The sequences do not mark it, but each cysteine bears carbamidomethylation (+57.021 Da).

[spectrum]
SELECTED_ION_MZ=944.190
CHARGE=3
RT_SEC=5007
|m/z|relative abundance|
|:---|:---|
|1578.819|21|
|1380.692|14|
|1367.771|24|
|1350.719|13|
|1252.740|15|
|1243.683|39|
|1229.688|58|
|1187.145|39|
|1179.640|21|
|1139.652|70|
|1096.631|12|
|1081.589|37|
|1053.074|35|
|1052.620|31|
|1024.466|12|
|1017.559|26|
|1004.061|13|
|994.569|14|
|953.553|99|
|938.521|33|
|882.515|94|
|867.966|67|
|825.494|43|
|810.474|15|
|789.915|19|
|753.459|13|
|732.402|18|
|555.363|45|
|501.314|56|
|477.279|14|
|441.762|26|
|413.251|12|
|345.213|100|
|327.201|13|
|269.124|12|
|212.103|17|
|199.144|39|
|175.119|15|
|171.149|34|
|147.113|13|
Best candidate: VVISRPTGPSGQGNLDISVAGPNIPTKR
Estimated confidence: 0.99
Modified residues: none | Formula: C122H208N38O39 | Theoretical neutral mass: 2829.5461 Da | Share of listed intensity explained: 63% | Bonds covered: 15 of 27 | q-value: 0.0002 | Observed mass: 2829.548 Da | Order not shown by the fragments: I3-R5, P6-T7, G8-S10, G11-Q12, G13-N14, P22-I24, P25-K27
Peak identities: a2 at 171.149 | y1 at 175.119 | b2 at 199.144 | int PN at 212.103 | int GPN at 269.124 | int PTK at 327.201 | y7++ at 413.251 | y8++ at 441.762 | y9++ at 477.279 | y4 at 501.314 | b5 at 555.363 | b15++ at 732.402 | b7 at 753.459 | b16++ at 789.915 | y7 at 825.494 | y8 at 882.515 | parent-NH3+++ at 938.521 | y9 at 953.553 | b10 at 994.569 | y10 at 1052.620 | y11 at 1139.652 | b12 at 1179.640 | y12 at 1252.740 | b14 at 1350.719 | y13 at 1367.771 | b16 at 1578.819

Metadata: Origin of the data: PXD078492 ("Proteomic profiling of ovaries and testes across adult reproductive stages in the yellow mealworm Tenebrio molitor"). Biological source: Tenebrio molitor. The sample: material: ovary; time: 1 days post-eclosion. Protein cleavage by trypsin. Fragmentation was carried out by HCD, with Q Exactive HF as the instrument.